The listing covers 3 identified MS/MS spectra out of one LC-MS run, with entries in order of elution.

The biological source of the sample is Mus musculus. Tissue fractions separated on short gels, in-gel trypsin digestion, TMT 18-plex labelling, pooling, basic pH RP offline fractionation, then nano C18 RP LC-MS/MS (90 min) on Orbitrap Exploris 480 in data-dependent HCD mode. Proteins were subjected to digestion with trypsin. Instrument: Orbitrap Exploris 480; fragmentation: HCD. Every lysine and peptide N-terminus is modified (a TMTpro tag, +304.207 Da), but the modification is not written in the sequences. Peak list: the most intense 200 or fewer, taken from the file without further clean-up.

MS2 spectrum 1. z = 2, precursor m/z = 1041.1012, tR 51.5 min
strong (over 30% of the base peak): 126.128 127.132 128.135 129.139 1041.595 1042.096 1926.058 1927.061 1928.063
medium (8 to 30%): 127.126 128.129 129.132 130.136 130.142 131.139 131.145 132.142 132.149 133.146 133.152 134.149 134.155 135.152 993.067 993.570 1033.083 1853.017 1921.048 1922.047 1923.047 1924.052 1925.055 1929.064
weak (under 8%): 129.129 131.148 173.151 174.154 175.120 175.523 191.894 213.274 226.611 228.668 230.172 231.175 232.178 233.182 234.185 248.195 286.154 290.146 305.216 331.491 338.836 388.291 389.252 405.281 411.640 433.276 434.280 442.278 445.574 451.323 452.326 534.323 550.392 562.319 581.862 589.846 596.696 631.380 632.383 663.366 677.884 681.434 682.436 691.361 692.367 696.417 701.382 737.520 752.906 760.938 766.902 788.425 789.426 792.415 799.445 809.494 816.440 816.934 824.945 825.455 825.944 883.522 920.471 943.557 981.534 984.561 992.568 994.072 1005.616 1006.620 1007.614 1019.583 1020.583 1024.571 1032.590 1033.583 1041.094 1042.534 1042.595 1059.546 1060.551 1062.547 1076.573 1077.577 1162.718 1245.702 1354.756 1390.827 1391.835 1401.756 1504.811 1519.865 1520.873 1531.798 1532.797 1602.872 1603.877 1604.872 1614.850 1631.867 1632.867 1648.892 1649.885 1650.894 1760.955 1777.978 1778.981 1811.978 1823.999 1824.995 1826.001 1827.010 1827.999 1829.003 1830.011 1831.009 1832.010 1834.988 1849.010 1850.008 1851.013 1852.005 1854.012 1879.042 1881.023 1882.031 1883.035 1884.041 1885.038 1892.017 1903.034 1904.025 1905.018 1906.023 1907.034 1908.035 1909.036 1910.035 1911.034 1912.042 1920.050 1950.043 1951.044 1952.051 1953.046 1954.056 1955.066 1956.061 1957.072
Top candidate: QEETQRPVQMVK 90%
Peak annotations: 451.323: y(1)+, 550.392: y(2)+, 681.434: y(3)+, 809.494: y(4)+, 1005.616: y(6)+, 1390.827: y(9)+, 1519.865: y(10)+, 433.276: b(1)+, 562.319: b(2)+, 691.361: b(3)+, 792.415: b(4)+, 920.471: b(5)+, 1076.573: b(6)+, 1531.798: b(10)+, 816.440: y(11)-NH3++, 1059.546: b(6)-NH3+, 405.281: a(1)+, 534.323: a(2)+, 663.366: a(3)+, 1032.590: parent-NH3++, 1041.094: parent++, 305.216: intact tag, 126.128: reporter ion, 127.126: reporter ion, 127.132: reporter ion, 128.129: reporter ion, 128.135: reporter ion, 129.129: reporter ion, 129.132: reporter ion, 129.139: reporter ion, 130.136: reporter ion, 130.142: reporter ion, 131.139: reporter ion, 131.145: reporter ion, 131.148: reporter ion, 132.142: reporter ion, 132.149: reporter ion, 133.146: reporter ion, 133.152: reporter ion, 134.149: reporter ion, 134.155: reporter ion, 135.152: reporter ion, 434.280: b(1)+ isotope, 452.326: y(1)+ isotope, 682.436: y(3)+ isotope, 692.367: b(3)+ isotope, 816.934: y(11)-NH3++ isotope, 1060.551: b(6)-NH3+ isotope

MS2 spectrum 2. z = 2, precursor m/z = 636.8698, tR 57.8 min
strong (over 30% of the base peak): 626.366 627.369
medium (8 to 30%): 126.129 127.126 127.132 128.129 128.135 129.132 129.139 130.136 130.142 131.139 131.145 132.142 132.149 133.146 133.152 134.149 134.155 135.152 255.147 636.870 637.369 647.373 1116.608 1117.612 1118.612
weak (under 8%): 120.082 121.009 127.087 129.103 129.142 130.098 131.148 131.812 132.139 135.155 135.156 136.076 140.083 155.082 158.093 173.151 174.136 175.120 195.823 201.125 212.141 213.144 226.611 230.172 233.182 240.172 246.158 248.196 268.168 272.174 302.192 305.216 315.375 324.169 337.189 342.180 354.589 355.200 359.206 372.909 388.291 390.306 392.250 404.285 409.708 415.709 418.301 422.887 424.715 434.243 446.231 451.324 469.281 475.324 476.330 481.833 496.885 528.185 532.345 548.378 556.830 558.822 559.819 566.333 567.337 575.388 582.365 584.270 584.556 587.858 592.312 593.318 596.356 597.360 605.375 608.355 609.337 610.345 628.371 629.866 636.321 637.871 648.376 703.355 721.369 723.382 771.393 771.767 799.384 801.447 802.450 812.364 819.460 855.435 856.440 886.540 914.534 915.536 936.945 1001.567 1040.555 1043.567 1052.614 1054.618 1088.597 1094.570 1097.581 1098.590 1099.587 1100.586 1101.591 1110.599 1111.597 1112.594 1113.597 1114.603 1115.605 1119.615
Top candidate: IGGDPGLSPR 99%
Peak annotations: 175.120: y(1)+, 272.174: y(2)+, 359.206: y(3)+, 626.366: y(6)+, 855.435: y(9)+, 418.301: b(1)+, 475.324: b(2)+, 532.345: b(3)+, 647.373: b(4)+, 801.447: b(6)+, 914.534: b(7)+, 1001.567: b(8)+, 158.093: y(1)-NH3+, 255.147: y(2)-NH3+, 342.180: y(3)-NH3+, 608.355: y(6)-H2O+, 609.337: y(6)-NH3+, 723.382: y(7)-H2O+, 390.306: a(1)+, 886.540: a(7)+, 636.870: parent++, 127.087: internal-PG-CO, 155.082: internal-PG, 201.125: internal-LS, 268.168: internal-PGL, 355.200: internal-PGLS, 305.216: intact tag, 126.129: reporter ion, 127.126: reporter ion, 127.132: reporter ion, 128.129: reporter ion, 128.135: reporter ion, 129.132: reporter ion, 129.139: reporter ion, 129.142: reporter ion, 130.136: reporter ion, 130.142: reporter ion, 131.139: reporter ion, 131.145: reporter ion, 131.148: reporter ion, 132.139: reporter ion, 132.142: reporter ion, 132.149: reporter ion, 133.146: reporter ion, 133.152: reporter ion, 134.149: reporter ion, 134.155: reporter ion, 135.152: reporter ion, 135.155: reporter ion, 135.156: reporter ion, 476.330: b(2)+ isotope, 610.345: y(6)-NH3+ isotope, 627.369: y(6)+ isotope, 628.371: y(6)+ 2nd isotope, 637.369: parent++ isotope, 637.871: parent++ 2nd isotope, 648.376: b(4)+ isotope, 802.450: b(6)+ isotope, 856.440: y(9)+ isotope, 915.536: b(7)+ isotope

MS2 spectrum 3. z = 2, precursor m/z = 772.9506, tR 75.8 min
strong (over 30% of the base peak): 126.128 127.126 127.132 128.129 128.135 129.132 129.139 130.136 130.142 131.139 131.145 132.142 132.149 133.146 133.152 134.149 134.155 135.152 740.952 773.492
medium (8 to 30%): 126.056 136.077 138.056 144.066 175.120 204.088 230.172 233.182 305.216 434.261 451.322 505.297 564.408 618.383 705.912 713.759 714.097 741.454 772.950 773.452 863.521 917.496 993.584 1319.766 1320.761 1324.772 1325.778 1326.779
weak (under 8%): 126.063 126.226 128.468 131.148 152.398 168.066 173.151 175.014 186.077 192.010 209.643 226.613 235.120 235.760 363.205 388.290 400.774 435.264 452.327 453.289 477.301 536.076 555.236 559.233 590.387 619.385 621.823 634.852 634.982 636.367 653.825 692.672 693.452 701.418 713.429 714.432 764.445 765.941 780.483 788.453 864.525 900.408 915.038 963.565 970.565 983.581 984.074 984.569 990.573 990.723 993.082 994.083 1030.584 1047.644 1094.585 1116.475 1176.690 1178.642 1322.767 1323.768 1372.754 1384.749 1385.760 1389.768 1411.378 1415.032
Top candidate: EALM(ox)SELK 99%
Peak annotations: 451.322: y(1)+, 564.408: y(2)+, 693.452: y(3)+, 780.483: y(4)+, 434.261: b(1)+, 505.297: b(2)+, 618.383: b(3)+, 1094.585: b(7)+, 863.521: y(5)-CH4SO+, 1047.644: y(7)-CH4SO+, 701.418: b(4)-CH4SO+, 788.453: b(5)-CH4SO+, 917.496: b(6)-CH4SO+, 1030.584: b(7)-CH4SO+, 477.301: a(2)+, 590.387: a(3)+, 740.952: parent-CH4SO++, 764.445: parent-NH3++, 772.950: parent++, 305.216: intact tag, 126.128: reporter ion, 127.126: reporter ion, 127.132: reporter ion, 128.129: reporter ion, 128.135: reporter ion, 129.132: reporter ion, 129.139: reporter ion, 130.136: reporter ion, 130.142: reporter ion, 131.139: reporter ion, 131.145: reporter ion, 131.148: reporter ion, 132.142: reporter ion, 132.149: reporter ion, 133.146: reporter ion, 133.152: reporter ion, 134.149: reporter ion, 134.155: reporter ion, 135.152: reporter ion, 435.264: b(1)+ isotope, 452.327: y(1)+ isotope, 619.385: b(3)+ isotope, 741.454: parent-CH4SO++ isotope, 773.452: parent++ isotope, 864.525: y(5)-CH4SO+ isotope